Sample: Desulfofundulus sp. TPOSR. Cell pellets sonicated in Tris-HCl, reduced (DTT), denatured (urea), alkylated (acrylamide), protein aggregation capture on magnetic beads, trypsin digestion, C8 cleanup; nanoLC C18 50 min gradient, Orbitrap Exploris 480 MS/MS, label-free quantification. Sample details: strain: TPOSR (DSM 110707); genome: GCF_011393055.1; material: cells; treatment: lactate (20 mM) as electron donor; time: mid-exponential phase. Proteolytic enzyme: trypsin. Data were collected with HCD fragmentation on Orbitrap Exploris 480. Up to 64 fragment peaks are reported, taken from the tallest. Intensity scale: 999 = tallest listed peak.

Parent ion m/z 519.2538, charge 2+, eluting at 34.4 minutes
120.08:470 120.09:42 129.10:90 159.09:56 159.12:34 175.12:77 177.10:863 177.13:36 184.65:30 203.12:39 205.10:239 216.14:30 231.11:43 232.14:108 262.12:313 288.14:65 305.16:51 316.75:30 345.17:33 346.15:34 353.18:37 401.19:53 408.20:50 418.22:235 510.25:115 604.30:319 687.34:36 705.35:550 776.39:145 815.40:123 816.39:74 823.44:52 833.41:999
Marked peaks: {"175.12": "y1", "232.14": "y2", "418.22": "y3", "604.30": "y4", "705.35": "y5", "353.18": "y5²⁺", "776.39": "y6", "833.41": "y7", "205.10": "b2", "262.12": "b3", "401.19": "y3-NH3", "687.34": "y5-H2O", "815.40": "y7-H2O", "816.39": "y7-NH3", "408.20": "y7-H2O²⁺", "177.10": "a2", "510.25": "p-H2O²⁺", "288.14": "TW internal", "120.08": "immonium F", "159.09": "immonium W"}
Assignment: GFGATWWGR
Probability: 99%
Modifications: none
Chemical formula: C50H64N14O11
Monoisotopic mass: 1036.4879 Da
Cleavages seen: 7 of 8
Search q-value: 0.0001
Source protein: Uncharacterized conserved protein, contains Zn finger domain (SAMN02745219_02391, A0A1M6IPR3)
Protein positions: 6-14
Observed mass: 1036.493 Da
Order taken from the database: G1-F2